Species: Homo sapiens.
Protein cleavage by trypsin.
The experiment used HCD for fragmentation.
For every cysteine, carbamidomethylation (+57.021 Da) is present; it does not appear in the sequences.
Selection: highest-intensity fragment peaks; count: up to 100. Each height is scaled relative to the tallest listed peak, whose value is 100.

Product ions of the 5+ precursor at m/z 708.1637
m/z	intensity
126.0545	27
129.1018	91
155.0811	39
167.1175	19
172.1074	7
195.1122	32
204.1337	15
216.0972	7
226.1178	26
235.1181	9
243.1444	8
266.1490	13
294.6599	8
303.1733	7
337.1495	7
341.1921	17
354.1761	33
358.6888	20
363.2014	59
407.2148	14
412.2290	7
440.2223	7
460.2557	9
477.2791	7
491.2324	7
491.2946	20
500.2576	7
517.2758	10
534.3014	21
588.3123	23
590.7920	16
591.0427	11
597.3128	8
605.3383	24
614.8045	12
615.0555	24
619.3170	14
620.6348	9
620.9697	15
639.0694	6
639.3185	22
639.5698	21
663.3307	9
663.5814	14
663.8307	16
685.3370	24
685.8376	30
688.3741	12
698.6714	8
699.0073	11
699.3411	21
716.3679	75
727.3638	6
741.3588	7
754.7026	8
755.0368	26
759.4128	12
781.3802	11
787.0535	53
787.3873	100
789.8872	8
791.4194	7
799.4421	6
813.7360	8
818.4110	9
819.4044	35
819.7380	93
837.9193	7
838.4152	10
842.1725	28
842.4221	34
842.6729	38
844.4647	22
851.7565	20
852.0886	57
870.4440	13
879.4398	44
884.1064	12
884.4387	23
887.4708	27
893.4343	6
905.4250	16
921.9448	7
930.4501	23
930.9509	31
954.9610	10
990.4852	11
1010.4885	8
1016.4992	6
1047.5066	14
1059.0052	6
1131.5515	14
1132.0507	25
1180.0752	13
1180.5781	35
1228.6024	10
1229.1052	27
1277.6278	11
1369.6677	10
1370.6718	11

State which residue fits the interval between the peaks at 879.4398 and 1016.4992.
Here the gap is 137.0594, a match for histidine (H) with its residue mass of 137.0589.

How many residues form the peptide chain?
A total of 32 residues.

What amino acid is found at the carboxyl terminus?
Lysine, written K.

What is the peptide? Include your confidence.
(+43.01)-KPPPAPQQPPPPPAPHPQQHPQQHPQNQAHGK - 99%

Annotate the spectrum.
y1-H2O (129.1018), b1 (172.1074), y2 (204.1337), int PPA (266.1490), y3 (341.1921), int PQQ (354.1761), int PPPA (363.2014), y4 (412.2290), y8²⁺ (440.2223), int PPPAP (460.2557), int HPQQ (491.2324), int PPAPH (500.2576), b5-NH3 (517.2758), b5 (534.3014), int PPPAPQ (588.3123), int PPPAPH (597.3128), int PPAPQQ (619.3170), y16³⁺ (620.6348), y16³⁺ isotope (620.9697), y12²⁺ (685.3370), y12²⁺ isotope (685.8376), y18³⁺ (698.6714), y18³⁺ isotope (699.0073), y18³⁺ 2nd isotope (699.3411), y20³⁺ (754.7026), b7 (759.4128), y21³⁺ (787.0535), y21³⁺ isotope (787.3873), y22³⁺ (819.4044), y22³⁺ isotope (819.7380), y23³⁺ (851.7565), y23³⁺ isotope (852.0886), b8-NH3 (870.4440), y8 (879.4398), y24³⁺ (884.1064), y24³⁺ isotope (884.4387), b8 (887.4708), y16-NH3²⁺ (921.9448), y16²⁺ (930.4501), y16²⁺ isotope (930.9509), y9 (1016.4992), y18²⁺ (1047.5066), y20²⁺ (1131.5515), y20²⁺ isotope (1132.0507), y21²⁺ (1180.0752), y21²⁺ isotope (1180.5781), y22²⁺ (1228.6024), y22²⁺ isotope (1229.1052), y12 (1369.6677), y12 isotope (1370.6718)

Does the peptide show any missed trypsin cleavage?
Count: 0.

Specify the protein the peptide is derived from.
Cytoskeleton-associated protein 4 (CKAP4, Q07065), residues 35 to 66.